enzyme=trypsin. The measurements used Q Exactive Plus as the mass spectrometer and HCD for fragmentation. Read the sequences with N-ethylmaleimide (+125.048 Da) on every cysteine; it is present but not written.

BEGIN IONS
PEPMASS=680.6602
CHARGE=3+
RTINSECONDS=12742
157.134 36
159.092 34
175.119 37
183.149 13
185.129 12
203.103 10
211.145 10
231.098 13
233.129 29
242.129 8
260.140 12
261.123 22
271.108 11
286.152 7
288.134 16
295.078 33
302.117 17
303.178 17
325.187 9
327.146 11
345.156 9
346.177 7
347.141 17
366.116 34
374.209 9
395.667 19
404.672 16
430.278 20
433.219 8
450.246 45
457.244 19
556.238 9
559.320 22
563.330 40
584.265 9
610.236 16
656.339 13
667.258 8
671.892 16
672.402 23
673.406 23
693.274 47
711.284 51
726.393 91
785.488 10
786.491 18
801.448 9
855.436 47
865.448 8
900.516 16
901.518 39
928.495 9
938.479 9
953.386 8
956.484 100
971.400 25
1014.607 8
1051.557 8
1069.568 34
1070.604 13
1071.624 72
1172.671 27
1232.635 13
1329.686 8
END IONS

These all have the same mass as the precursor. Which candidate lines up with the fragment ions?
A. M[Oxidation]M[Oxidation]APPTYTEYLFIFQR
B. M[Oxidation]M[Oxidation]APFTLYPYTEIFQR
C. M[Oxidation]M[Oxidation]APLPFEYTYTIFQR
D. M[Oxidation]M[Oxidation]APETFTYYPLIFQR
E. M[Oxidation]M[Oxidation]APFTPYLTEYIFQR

E, i.e. M[Oxidation]M[Oxidation]APFTPYLTEYIFQR. Ion types: b and y; matched: 6 for A, 10 for B, 7 for C, 6 for D and 15 for E.

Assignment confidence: 0.99
Matched peaks:
  956.484 y7
  726.393 y5
  711.284 b6
  855.436 y6
  693.274 b6-H2O
  450.246 y3
  563.330 y4
  175.119 y1
  366.116 b3
  1069.568 y8
  295.078 b2
  233.129 int(PY-CO)
  971.400 b8
  261.123 int(PY)
  303.178 y2
  302.117 b3-CH4SO
  610.236 b5
  1232.635 y9
  231.098 int(TE)
  656.339 y10-H2O(2+)
  203.103 int(TE-CO)
  374.209 int(PYL)
  938.479 y7-H2O
  433.219 y3-NH3
  1329.686 y10
  1051.557 y8-H2O
  953.386 b8-H2O
  346.177 int(PFT)
  286.152 y2-NH3